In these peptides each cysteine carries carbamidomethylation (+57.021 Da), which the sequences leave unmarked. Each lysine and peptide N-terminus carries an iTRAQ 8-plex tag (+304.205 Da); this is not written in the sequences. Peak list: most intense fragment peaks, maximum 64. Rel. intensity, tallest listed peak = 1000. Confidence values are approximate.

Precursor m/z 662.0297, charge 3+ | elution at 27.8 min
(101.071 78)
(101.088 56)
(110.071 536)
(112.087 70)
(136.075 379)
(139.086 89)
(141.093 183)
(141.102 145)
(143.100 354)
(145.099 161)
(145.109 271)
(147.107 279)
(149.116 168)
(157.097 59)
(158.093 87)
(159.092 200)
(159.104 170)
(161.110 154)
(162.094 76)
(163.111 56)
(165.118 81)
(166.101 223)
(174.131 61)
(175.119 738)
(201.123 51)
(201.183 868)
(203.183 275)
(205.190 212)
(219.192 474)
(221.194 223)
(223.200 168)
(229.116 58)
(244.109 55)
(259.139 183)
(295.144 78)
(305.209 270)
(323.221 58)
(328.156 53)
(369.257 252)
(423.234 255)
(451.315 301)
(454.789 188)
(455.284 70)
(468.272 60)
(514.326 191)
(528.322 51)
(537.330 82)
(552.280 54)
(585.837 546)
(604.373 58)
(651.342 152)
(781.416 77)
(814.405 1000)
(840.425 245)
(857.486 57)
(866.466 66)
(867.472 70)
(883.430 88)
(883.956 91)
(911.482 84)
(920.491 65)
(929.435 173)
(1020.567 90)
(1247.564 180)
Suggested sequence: KGNFN[Deamidated]YVEFTR
Confidence: 0.99
Mods: deamidation on N5
Theoretical neutral mass: 1983.0675 Da
Cleavages seen: 8 of 10
Precursor neutral mass: 1983.067 Da
Stretches of unproven order: G2-N3, F9-T10
Peak annotations: 814.41: y6, 175.12: y1, 585.84: b5^2, 136.08: Y immonium, 305.21: cleaved tag, 423.23: y3, 369.26: b1^2, 454.79: b3^2, 259.14: y2-17, 1247.56: y10, 929.44: y7, 651.34: y5, 158.09: y1-17, 781.42: b8^2, 112.09: R-17 immonium, 552.28: y4, 528.32: b4^2

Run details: Cleavage enzyme: trypsin. The spectra were recorded on Q Exactive.